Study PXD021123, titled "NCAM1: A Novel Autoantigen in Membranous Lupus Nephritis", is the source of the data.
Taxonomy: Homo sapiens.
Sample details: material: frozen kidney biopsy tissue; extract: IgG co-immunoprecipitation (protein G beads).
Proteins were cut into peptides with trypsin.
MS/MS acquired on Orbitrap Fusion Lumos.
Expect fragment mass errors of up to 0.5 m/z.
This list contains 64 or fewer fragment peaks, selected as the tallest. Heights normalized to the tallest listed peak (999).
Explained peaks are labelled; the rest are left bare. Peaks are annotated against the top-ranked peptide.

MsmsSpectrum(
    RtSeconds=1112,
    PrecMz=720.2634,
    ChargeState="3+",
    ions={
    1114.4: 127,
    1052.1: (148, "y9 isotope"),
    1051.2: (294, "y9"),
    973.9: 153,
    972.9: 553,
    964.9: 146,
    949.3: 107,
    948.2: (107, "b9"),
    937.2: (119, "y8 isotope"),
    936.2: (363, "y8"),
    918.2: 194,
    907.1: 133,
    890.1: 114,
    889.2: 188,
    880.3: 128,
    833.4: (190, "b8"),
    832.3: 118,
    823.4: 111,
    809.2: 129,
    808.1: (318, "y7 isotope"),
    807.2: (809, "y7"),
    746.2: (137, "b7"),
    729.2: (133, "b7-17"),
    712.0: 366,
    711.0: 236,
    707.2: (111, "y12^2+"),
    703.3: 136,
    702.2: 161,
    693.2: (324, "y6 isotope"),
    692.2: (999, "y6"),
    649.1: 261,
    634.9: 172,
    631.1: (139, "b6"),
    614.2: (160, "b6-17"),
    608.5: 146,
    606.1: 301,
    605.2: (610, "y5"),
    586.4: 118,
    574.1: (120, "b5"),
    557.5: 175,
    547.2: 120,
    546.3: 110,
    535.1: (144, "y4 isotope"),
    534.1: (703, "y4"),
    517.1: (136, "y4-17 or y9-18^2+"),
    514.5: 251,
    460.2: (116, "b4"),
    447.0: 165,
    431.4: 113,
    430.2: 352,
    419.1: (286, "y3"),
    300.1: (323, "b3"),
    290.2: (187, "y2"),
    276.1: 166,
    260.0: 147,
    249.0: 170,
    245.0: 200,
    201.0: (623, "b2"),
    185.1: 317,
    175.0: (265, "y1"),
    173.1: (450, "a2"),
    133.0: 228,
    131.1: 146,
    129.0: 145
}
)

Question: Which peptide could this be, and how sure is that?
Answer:
  SLVC(+57.02)NGDSDC(+57.02)DEDSADEDR - 0.99

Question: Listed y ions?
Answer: y1, y2, y3, y4, y5, y6, y7, y8, y9 and y12.

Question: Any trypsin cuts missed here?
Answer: No missed sites.